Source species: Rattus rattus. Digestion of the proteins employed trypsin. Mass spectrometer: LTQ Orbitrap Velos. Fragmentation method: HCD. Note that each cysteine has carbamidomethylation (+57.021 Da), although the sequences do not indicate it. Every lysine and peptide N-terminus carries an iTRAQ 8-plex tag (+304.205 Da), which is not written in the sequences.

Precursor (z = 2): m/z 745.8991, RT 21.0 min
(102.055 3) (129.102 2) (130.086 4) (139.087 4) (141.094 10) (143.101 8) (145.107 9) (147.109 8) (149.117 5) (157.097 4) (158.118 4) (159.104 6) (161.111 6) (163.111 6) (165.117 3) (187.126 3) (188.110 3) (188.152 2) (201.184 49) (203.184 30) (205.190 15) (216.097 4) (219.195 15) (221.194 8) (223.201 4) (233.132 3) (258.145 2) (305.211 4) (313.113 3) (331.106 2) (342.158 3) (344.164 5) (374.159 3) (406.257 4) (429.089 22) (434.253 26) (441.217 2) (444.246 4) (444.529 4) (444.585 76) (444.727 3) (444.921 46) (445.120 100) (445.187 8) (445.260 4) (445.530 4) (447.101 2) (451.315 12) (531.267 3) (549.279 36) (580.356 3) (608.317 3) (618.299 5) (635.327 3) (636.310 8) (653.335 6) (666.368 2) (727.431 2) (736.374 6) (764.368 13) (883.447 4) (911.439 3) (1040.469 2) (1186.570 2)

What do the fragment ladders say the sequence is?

For precursor m/z 745.8991 and charge 2+: neutral mass 1489.784 Da.

With water plus a proton (19.018) as the starting point, the y ladder from the C-terminus reads:
y1 451.315: +432.297 = K(+304.21)
y2 580.356: +129.041 = E
y3 727.431: +147.075 = F
The whole peptide (MH+) lies 763.36 above the last y ion, matching residues left unassigned

Take a proton (1.007) as the start and read the b series from the N-terminus:
b1 434.253: +433.246 = E with the terminal +304.21
b2 549.279: +115.026 = D
b3 636.310: +87.031 = S
b4 764.368: +128.058 = Q
b5 911.439: +147.071 = F
b6 1040.469: +129.030 = E
From the end of the b ladder to the whole peptide (MH+, less water): 432.31 = K(+304.21)

It matches EDSQFEK, which is 1489.787 Da by calculation.

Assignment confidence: 99%
Annotated peaks: 451.315 = y(1) | 580.356 = y(2) | 727.431 = y(3) | 434.253 = b(1) | 549.279 = b(2) | 636.310 = b(3) | 764.368 = b(4) | 911.439 = b(5) | 1040.469 = b(6) | 531.267 = b(2)-H2O | 618.299 = b(3)-H2O | 406.257 = a(1) | 608.317 = a(3) | 736.374 = a(4) | 883.447 = a(5) | 102.055 = immonium E | 305.211 = whole tag